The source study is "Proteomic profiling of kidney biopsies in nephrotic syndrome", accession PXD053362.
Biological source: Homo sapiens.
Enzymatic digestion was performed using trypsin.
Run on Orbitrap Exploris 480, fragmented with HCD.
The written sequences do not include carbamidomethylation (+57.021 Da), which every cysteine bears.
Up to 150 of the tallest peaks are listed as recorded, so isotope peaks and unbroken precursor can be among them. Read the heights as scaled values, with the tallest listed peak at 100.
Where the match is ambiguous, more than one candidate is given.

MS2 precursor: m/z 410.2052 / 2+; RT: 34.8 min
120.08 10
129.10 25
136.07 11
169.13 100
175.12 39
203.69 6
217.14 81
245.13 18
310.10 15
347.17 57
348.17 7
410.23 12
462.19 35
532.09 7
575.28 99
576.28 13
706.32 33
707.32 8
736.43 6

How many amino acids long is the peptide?
The peptide has 7 residues.

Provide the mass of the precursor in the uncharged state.
The value is 818.396 Da, the product of (m/z − 1.00728) and 2.

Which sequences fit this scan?
- LMLDGDR - 99%

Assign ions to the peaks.
* 175.12 = y1
* 347.17 = y3
* 462.19 = y4
* 575.28 = y5
* 706.32 = y6
* 245.13 = b2
* 217.14 = a2
* 348.17 = y3 13C
* 576.28 = y5 13C
* 707.32 = y6 13C

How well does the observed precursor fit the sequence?
Computed m/z 410.2051, giving +0.3 ppm error.

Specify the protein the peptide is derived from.
Plastin-3 (PLS3, P13797), residues 60 to 66.